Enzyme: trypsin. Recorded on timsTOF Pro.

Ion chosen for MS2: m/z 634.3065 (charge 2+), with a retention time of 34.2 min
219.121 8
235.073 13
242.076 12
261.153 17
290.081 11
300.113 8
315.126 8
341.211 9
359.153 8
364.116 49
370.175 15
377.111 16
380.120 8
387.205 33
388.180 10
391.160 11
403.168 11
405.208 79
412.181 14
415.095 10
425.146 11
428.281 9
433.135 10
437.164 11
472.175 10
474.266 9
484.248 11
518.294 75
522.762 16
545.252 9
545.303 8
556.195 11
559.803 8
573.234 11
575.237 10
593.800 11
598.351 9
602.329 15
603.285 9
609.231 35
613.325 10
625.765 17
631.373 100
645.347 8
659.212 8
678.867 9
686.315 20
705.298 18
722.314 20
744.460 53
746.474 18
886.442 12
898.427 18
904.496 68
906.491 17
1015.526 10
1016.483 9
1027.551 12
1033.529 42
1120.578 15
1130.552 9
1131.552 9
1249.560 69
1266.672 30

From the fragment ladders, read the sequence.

Since the precursor at m/z 634.3065 has charge 2+, its neutral mass is 1266.598 Da.

From a start of water plus a proton (19.018), the y ions read from the C-terminal end:
y2 261.153: +242.135 = a mass that would fit E + L/I, or K + N
y4 405.208: +144.055 = a mass that would fit G + S
y5 518.294: +113.086 = L/I
y6 631.373: +113.079 = L/I
y7 744.460: +113.087 = L/I
y8 904.496: +160.036 = C(+57.02)
y9 1033.529: +129.033 = E
y10 1120.578: +87.049 = S
Delta mass, final y ion to intact peptide (MH+): 147.03 = M(+15.99)

b fragments, read from the N-terminus, starting with one proton (1.007):
b2 235.073: +234.066 = a mass that would fit M(+15.99) + S
b3 364.116: +129.043 = E

What the steps support is M(ox)SEC(cam)LLL<144.055><242.135>; they leave the rest open. Each L may be isoleucine.

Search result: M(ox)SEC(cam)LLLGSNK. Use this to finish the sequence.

- GS: calculated 144.053, observed 144.055
- NK: calculated 242.138, observed 242.135
Calculated mass 1266.595 Da; observed 1266.598 Da.

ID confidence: very high
Fragment assignments: b2 = 235.07 | y2 = 261.15 | int EC(cam) = 290.08 | b3 = 364.12 | int SEC(cam) = 377.11 | y4-H2O = 387.21 | y4-NH3 = 388.18 | y4 = 405.21 | y5 = 518.29 | b5-CH4SO = 573.23 | y6 = 631.37 | b6-CH4SO = 686.32 | y7 = 744.46 | y8 = 904.50 | y9-H2O = 1015.53 | y9 = 1033.53 | y10 = 1120.58